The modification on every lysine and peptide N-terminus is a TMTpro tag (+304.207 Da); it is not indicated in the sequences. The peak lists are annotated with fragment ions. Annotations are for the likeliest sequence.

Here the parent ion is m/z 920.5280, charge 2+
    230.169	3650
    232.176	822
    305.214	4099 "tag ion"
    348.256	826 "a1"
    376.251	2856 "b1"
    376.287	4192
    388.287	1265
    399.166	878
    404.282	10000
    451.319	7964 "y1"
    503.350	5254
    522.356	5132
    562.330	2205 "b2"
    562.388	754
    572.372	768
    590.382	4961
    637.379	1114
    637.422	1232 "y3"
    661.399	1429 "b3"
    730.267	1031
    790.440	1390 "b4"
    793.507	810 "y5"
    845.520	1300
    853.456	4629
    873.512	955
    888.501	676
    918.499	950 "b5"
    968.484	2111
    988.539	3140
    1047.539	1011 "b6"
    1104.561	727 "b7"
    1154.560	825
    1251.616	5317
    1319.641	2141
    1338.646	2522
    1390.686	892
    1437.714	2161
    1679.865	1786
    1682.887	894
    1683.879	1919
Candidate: AWVEQEGVSVK (secure)
PTMs: only the fixed ones
Calculated mass: 1839.0387 Da
Precursor mass error: +1.5 ppm
Bonds covered: 9 of 10
Residues whose order the peaks leave open: S9-V10

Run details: The sample is from Mus musculus. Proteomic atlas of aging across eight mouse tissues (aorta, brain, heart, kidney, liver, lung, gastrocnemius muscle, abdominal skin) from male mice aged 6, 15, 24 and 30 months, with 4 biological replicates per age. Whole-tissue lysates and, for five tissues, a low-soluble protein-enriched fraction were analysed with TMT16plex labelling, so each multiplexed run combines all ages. Experimental condition: strain: C57BL/6J; genotype: wild type; mixed in run: ages 6, 15, 24 and 30 months. Digestion was done with trypsin. Run on Orbitrap Fusion Lumos.